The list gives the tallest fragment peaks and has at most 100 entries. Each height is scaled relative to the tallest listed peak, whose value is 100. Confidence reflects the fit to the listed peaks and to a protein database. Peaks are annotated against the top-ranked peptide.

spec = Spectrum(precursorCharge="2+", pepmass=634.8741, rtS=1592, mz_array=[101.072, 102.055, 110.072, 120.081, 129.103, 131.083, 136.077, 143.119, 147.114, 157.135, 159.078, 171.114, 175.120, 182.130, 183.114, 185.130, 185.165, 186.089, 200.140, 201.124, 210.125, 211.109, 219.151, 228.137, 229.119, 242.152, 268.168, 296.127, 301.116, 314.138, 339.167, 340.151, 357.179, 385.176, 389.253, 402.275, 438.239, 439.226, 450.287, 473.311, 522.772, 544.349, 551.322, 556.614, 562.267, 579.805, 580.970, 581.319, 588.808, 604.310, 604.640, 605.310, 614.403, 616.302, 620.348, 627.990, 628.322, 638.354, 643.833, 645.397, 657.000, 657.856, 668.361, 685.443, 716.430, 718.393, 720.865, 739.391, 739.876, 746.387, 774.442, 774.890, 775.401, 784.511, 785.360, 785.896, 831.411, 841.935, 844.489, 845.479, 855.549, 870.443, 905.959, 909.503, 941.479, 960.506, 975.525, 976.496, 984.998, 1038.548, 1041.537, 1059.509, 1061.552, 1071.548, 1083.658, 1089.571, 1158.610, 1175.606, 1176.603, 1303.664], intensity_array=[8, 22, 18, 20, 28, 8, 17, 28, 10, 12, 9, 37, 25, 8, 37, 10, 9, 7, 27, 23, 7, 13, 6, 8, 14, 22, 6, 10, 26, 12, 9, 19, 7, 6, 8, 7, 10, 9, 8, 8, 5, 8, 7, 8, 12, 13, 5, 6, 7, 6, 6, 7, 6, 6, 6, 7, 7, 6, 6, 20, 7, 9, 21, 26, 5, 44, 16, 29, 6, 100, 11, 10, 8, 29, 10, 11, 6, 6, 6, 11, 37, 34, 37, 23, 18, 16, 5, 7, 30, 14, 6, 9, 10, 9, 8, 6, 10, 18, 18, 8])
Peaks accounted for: y1 (175.120), y5 (614.403), y6 (685.443), y7 (784.511), y8 (855.549), y10 (1083.658), b2 (186.089), b3 (301.116), imm Q (101.072)
Peptide candidates:
1) ANDLAVAQVVIR | 90%
Molecular formula: C55H97N17O17 | Theoretical neutral mass: 1267.7248 Da | Error: +6.9 ppm | Explained intensity: 12% | Backbone bonds with an ion: 7 of 11 | Protein: UPF0701 protein YloC (DEACI_0135, A0A8S0Y4B4) | Taxon: Acididesulfobacillus acetoxydans | Neutral mass: 1267.734 Da | Order not fixed by the main ion series: A1-N2, Q8-I11
Likely interfering peptide: QVEVLSAAGLEHQHEGLASMFKR [z=4] - b2 (228.137), b3 (357.179), y3 (450.287), y5 (668.361), y8 (909.503), y9 (1038.548), y10 (1175.606), y11 (1303.664)

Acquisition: Biological source: Acididesulfobacillus acetoxydans. Recorded for this sample: strain: DSM 29876; material: cells; medium: anoxic basal medium with glycerol and yeast extract; time: mid-exponential phase; treatment: nitrate as electron acceptor (20 mM nitrate). enzyme=trypsin. Setup: Orbitrap Exploris 480, HCD.